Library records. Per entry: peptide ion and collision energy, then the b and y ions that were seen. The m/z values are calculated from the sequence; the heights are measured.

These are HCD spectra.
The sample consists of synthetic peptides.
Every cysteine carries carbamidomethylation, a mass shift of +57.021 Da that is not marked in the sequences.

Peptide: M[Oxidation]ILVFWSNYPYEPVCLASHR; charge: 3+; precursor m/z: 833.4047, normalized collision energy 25
175.12 [30] y1
261.13 [390] b2
374.21 [480] b3
399.21 [20] y3
470.25 [180] y4
473.28 [160] b4
534.77 [30] y9^2
620.35 [100] b5
664.82 [310] y11^2
743.36 [70] y6
746.36 [100] y12^2
803.38 [100] y13^2
806.43 [90] b6
846.89 [440] y14^2
939.48 [340] y8
939.93 [559] y15^2
1013.47 [999] y16^2
1063.00 [619] y17^2
1068.53 [90] y9
1119.54 [719] y18^2
1170.57 [80] b9
1328.64 [410] y11

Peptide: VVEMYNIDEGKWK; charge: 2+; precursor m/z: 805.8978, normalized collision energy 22
147.11 [90] y1
199.14 [330] b2
328.19 [400] b3
333.19 [150] y2
459.23 [120] b4
518.31 [80] y4
576.79 [30] y9^2
622.29 [90] b5
642.31 [200] y10^2
647.35 [160] y5
706.83 [999] y11^2
736.33 [80] b6
756.36 [260] y12^2
762.38 [250] y6
849.42 [80] b7
875.46 [110] y7
964.44 [70] b8
989.51 [320] y8
1093.49 [40] b9
1152.57 [360] y9
1278.60 [60] b11
1283.61 [200] y10
1412.65 [340] y11
1464.68 [60] b12

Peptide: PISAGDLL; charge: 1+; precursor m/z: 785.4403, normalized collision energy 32
211.14 [589] b2
245.19 [140] y2
298.18 [659] b3
369.21 [190] b4
541.26 [999] b6
575.30 [140] y6
654.35 [240] b7

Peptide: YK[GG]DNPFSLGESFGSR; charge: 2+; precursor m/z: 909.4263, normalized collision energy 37
175.12 [120] y1
262.15 [30] y2
319.17 [80] y3
406.21 [80] b2
466.24 [60] y4
521.24 [130] b3
553.27 [310] y5
635.28 [20] b4
682.32 [80] y6
739.34 [460] y7
852.42 [260] y8
939.45 [430] y9
1086.52 [220] y10
1183.57 [999] y11
1297.62 [320] y12
1412.64 [350] y13

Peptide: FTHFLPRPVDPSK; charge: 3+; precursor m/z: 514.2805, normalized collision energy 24
147.11 [80] y1
234.14 [30] y2
249.12 [50] b2
331.20 [699] y3
386.18 [100] b3
448.25 [30] y8^2
450.25 [20] b7^2
504.80 [30] y9^2
533.25 [30] b4
578.33 [180] y10^2
605.82 [999] b10^2
642.35 [30] y6
646.33 [50] b5
646.86 [280] y11^2
697.38 [40] y12^2
697.86 [90] b12^2
895.50 [10] y8

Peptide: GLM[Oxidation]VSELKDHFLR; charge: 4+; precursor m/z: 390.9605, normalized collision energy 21
171.11 [160] b2
175.12 [20] y1
218.14 [20] y3^2
286.67 [30] y4^2
288.20 [30] y2
310.18 [90] y7^3
318.15 [40] b3
344.18 [30] y5^2
382.21 [90] y9^3
408.23 [40] y6^2
415.23 [190] y10^3
435.27 [50] y3
464.24 [999] y11^3
464.77 [90] y7^2
501.94 [10] y12^3
529.29 [80] y8^2
572.33 [30] y4
572.81 [609] y9^2
622.34 [70] y10^2
687.36 [30] y5

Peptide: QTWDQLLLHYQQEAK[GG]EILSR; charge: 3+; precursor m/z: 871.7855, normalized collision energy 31
175.12 [190] y1
230.11 [500] b2
262.15 [350] y2
375.24 [420] y3
416.19 [100] b3
430.25 [120] y6^2
465.77 [120] y7^2
488.32 [400] y4
531.22 [170] b4
617.36 [589] y5
658.35 [240] y10^2
739.88 [250] y11^2
777.89 [120] b12^2
808.41 [999] y12^2
859.50 [360] y6
864.96 [649] y13^2
921.50 [789] y14^2
930.54 [539] y7
978.04 [679] y15^2
1042.07 [380] y16^2
1059.58 [500] y8
1099.58 [749] y17^2
1187.64 [460] y9
1192.62 [999] y18^2
1243.15 [200] y19^2
1315.70 [260] y10
1478.76 [190] y11
1615.82 [130] y12

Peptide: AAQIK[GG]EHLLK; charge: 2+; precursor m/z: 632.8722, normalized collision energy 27
143.08 [200] b2
147.11 [400] y1
260.20 [350] y2
271.14 [699] b3
373.28 [180] y3
384.22 [180] b4
441.26 [50] y6^2
446.74 [30] b7^2
497.81 [130] y7^2
503.28 [30] b8^2
510.34 [290] y4
559.82 [70] b9^2
561.84 [539] y8^2
597.35 [549] y9^2
626.36 [130] b5
639.38 [480] y5
755.40 [100] b6
881.52 [999] y6
892.46 [130] b7
994.60 [849] y7
1005.55 [290] b8
1118.63 [350] b9
1122.66 [180] y8

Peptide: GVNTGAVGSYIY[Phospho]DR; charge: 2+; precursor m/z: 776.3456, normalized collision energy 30
157.10 [60] b2
175.12 [120] y1
271.14 [90] b3
290.15 [10] y2
372.19 [50] b4
429.21 [10] b5
500.25 [90] b6
533.18 [120] y3
599.31 [20] b7
646.26 [100] y4
698.30 [10] y12^2
809.32 [140] y5
896.35 [190] y6
953.38 [999] y7
1052.44 [500] y8
1123.48 [200] y9
1180.50 [350] y10
1281.55 [120] y11
1395.59 [10] y12

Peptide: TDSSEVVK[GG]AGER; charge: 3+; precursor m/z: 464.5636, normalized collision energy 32
175.12 [150] y1
217.08 [400] b2
304.11 [220] b3
304.16 [30] y2
337.68 [150] y5^2
361.18 [430] y3
387.22 [140] y6^2
391.15 [20] b4
432.22 [999] y4
436.75 [50] y7^2
501.27 [10] y8^2
520.19 [100] b5
544.79 [20] y9^2
588.30 [20] y10^2
619.26 [70] b6
674.36 [739] y5
718.33 [20] b7
773.43 [500] y6
872.49 [210] y7
1001.54 [70] y8
1088.57 [20] y9